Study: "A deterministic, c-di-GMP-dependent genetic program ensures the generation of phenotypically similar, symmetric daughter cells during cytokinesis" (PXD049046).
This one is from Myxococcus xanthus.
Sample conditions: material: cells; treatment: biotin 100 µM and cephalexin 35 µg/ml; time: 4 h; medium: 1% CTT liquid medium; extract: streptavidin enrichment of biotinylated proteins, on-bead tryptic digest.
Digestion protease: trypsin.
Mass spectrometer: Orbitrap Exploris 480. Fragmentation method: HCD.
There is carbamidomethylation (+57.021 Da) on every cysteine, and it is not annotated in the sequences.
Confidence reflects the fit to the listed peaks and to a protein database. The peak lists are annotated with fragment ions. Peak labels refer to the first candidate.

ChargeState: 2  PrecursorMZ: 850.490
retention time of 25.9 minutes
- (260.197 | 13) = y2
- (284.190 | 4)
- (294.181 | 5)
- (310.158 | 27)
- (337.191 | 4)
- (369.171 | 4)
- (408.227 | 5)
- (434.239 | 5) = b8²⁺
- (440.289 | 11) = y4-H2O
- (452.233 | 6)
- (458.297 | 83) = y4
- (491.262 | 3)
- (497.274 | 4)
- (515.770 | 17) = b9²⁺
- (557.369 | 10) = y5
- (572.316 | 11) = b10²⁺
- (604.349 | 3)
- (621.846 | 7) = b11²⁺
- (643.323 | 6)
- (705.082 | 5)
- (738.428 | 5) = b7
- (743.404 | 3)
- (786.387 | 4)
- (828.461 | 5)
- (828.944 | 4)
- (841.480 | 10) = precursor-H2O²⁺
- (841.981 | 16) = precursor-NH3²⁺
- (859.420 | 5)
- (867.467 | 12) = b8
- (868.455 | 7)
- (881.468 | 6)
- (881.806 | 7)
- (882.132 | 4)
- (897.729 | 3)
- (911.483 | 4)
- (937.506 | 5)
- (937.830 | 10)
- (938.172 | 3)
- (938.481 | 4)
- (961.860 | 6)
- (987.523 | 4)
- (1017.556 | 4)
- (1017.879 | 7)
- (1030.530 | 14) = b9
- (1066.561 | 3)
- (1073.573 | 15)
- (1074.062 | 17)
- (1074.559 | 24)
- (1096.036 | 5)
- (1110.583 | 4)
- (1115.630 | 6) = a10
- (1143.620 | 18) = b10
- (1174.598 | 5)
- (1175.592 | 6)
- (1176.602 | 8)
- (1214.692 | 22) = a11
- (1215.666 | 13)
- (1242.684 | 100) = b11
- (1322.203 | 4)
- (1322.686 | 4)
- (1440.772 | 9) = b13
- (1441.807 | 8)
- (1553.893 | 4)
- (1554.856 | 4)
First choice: RLPAQATEYIVPTLK (high, 99%)
Modifications: none
Bonds covered: 6 of 14
Measured neutral mass: 1698.965 Da